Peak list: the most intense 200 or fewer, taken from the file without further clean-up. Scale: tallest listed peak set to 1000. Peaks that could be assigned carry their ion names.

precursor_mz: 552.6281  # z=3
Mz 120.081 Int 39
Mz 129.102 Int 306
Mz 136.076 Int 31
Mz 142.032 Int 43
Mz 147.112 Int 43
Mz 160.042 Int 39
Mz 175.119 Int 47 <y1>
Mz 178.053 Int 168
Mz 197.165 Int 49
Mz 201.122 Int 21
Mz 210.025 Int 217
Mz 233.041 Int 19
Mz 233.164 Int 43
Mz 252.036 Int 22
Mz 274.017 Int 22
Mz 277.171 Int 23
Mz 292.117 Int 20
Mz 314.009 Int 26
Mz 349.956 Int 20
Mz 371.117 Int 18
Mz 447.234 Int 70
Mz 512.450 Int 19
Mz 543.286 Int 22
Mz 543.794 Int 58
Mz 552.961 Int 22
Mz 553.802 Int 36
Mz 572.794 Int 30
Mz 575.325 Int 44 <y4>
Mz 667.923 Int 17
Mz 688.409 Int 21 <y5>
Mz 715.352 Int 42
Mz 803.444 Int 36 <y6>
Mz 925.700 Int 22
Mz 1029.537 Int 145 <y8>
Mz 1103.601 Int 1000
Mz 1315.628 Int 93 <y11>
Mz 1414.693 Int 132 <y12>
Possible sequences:
#1 KIVGDNPEDIK[+57.0215]NTR: 0.35
Observed mass: 1654.862 Da

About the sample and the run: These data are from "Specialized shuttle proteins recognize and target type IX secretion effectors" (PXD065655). organism=Flavobacterium johnsoniae. Sample details: strain: CJ1827 (streptomycin-resistant derivative of ATCC 17061); material: cell lysate; medium: Casitone Yeast Extract (CYE); extract: anti-GFP co-immunoprecipitation after DSSO cross-linking. Proteins were cut into peptides with trypsin. Instrument of acquisition: Q Exactive Plus. Peaks come from MaxQuant's processed lists, in which most multiply charged fragments are given as 1+.